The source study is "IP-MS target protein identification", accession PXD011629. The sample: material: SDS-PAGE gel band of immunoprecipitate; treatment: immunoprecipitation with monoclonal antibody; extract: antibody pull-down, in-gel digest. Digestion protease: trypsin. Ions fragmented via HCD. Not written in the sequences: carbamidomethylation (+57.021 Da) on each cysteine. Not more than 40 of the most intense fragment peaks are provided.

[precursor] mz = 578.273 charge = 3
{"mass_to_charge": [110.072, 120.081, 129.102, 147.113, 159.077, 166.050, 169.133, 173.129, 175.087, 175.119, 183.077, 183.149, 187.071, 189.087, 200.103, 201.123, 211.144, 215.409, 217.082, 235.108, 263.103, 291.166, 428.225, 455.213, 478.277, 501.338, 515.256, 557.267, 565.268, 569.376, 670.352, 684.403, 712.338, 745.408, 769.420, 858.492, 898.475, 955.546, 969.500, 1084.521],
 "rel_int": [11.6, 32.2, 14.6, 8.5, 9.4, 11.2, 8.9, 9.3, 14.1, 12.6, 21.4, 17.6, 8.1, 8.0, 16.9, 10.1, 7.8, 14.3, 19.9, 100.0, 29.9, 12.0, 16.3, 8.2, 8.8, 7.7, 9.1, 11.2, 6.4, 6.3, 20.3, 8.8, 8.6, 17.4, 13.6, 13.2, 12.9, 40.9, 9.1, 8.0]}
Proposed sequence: DFVTDADAEVLEHSGK [99%]
Monoisotopic mass: 1731.7952 Da; Intensity explained: 56%; Backbone bonds with an ion: 9 of 15; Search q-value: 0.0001; Protein match: Transcriptional regulator ATRX (ATRX, P46100); Position in protein: 2004-2019; Measured neutral mass: 1731.797 Da; Order not shown by the fragments: D1-F2, V3-A6, A8-E9, S14-G15
Marked peaks:
  110.072 imm. H
  120.081 imm. F
  129.102 y1-H2O
  147.113 y1
  159.077 int(DA-CO)
  173.129 int(VT-CO)
  187.071 int(DA)
  189.087 int(TD-CO)
  201.123 int(VT)
  217.082 int(TD)
  235.108 a2
  263.103 b2
  291.166 y3
  428.225 y4
  557.267 y5
  670.352 y6
  769.420 y7
  969.500 y9
  1084.521 y10